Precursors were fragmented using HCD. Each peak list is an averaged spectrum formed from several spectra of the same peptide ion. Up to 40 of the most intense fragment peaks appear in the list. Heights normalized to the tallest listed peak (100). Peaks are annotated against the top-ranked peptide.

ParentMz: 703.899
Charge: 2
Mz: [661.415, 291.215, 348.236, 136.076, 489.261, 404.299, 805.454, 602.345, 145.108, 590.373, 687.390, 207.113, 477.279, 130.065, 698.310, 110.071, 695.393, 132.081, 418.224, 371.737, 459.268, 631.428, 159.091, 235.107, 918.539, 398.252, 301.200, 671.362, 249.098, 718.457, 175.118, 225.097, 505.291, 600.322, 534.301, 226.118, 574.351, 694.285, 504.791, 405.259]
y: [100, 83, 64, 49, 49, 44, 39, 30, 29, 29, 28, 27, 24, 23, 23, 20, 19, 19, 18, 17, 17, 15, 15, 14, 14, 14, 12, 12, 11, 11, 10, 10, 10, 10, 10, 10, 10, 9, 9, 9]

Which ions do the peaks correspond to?
y1	291.22
y2	348.24
y3	477.28
y6	805.45
y7	918.54
b2	418.22
b3	489.26
b4	602.35
y3-H2O	459.27
a4	574.35
precursor-NH3++	695.39
cleaved tag	145.11

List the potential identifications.
(itraq4)-IC(cam)AITNLEGK(itraq4) (99%)

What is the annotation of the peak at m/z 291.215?
m/z 291.215: y1, the last residue (K), charge 1+.

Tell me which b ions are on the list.
b2, b3 and b4.

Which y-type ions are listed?
y1, y2, y3, y6 and y7.